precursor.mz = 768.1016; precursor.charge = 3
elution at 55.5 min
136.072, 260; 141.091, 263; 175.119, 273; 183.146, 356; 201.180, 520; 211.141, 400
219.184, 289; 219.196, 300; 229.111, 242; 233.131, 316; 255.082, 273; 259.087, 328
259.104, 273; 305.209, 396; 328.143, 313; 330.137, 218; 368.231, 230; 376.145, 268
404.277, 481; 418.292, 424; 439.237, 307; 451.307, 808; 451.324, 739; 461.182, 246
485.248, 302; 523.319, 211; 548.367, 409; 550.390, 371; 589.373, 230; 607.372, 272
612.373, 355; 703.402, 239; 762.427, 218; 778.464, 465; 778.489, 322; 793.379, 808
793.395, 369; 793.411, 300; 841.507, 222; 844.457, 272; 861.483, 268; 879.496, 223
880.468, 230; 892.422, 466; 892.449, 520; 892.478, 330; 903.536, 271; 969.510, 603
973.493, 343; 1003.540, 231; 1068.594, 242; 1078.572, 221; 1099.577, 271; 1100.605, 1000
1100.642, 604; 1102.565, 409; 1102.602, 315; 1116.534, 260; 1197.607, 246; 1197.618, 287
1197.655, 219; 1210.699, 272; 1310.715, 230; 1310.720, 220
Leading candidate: (itraq8)-VTYTEAVEILEEAVK(itraq8)
Match probability: 0.99
Modifications: an iTRAQ 8-plex tag on the N-terminus and an iTRAQ 8-plex tag on K15 | Calculated mass: 2301.2929 Da | Precursor mass error: -4.3 ppm | Intensity explained: 19% | Precursor neutral mass: 2301.283 Da
Assigned peaks:
m/z 305.21: tag ion
m/z 404.28: b1
m/z 451.32: y1
m/z 550.39: y2
m/z 762.43: p-NH3+++
m/z 861.48: y5-H2O
m/z 879.50: y5
m/z 880.47: b5-H2O
m/z 969.51: b6
m/z 1068.59: b7
m/z 1197.62: b8
m/z 1310.72: b9

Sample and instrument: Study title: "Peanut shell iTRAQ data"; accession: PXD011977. Sampled organism(s): Arachis hypogaea. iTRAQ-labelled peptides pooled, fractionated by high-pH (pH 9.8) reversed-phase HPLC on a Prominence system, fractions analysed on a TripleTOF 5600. Experimental condition: run type: fraction series; material: shell; extract: high-pH reversed-phase peptide fraction; itraq channels: mixed treatment conditions. The sample was digested using trypsin. Analysis was carried out on TripleTOF 5600.